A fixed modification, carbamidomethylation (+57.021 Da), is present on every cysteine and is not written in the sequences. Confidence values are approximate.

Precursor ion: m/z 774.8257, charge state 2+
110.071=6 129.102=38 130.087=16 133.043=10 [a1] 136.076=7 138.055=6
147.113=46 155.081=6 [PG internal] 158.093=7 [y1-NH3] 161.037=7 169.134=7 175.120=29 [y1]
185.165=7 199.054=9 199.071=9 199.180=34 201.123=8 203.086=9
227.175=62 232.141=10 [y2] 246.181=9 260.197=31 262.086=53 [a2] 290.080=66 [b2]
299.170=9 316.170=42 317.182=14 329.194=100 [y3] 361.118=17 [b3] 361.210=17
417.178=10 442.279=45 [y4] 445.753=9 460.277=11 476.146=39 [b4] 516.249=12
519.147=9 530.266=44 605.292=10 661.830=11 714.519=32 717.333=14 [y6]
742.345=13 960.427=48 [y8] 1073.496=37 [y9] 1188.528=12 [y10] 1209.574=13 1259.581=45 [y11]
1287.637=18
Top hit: CEADINECDIPGR
Estimated confidence: 99%
Other contenders: -
PTMs: only the fixed ones | Calculated mass: 1547.6344 Da | Precursor mass error: +1.6 ppm | Backbone bonds with an ion: 9 of 12 | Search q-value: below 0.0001 | From protein: Neurogenic locus notch homolog protein 2 (Notch2, O35516) | Location: 179-191 | Organism: Mus musculus | Neutral mass: 1547.637 Da | Residues whose order the peaks leave open: C1-E2, N6-E7, C8-D9

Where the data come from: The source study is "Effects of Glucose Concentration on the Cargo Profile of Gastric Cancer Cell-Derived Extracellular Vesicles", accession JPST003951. Taxon: Mus musculus. Sample conditions: strain: GAN-KP gastric cancer cells; material: extracellular vesicles from conditioned medium. Protein digestion was performed with trypsin. Measurements were performed with Q Exactive as the instrument.